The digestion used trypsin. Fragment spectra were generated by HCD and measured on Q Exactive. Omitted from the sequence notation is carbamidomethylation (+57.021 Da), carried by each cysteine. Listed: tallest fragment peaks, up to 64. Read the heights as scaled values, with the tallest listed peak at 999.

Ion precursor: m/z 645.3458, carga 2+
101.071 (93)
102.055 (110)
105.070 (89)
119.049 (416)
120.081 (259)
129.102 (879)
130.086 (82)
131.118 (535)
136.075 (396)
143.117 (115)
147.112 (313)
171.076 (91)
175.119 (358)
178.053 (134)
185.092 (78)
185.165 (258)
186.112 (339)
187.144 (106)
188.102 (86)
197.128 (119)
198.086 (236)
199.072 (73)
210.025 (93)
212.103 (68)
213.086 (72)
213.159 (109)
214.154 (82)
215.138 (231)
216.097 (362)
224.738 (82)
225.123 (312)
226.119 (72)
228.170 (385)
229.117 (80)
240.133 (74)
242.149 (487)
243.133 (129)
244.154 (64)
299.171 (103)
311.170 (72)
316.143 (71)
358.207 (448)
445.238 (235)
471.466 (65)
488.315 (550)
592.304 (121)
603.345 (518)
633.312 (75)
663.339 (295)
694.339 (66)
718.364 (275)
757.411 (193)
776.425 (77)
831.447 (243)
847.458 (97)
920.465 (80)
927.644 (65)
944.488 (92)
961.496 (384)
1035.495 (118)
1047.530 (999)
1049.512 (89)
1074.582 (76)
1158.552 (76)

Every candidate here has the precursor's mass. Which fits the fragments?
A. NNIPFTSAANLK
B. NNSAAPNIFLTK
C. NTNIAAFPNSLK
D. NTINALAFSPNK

D, peptide NTINALAFSPNK. Count of matched b and y ions: 2 for A, 1 for B, 5 for C and 10 for D.

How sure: confident, 99%
Assignments:
y1 147.11
y3 358.21
y4 445.24
y5 592.30
y6 663.34
y7 776.43
y8 847.46
y9 961.50
y10 1074.58
b2 216.10
y1-H2O 129.10
y1-NH3 130.09
y9-NH3 944.49
b2-H2O 198.09
b2-NH3 199.07
b3-H2O 311.17
a2 188.10
int. INA 299.17
Imm-F 120.08
Likely interfering peptide: LQSELDDLTVR/2 at m/z 644.84, with y1 175.12, b2 242.15, y4 488.32, y5 603.35, y6 718.36, y7 831.45, y9 1047.53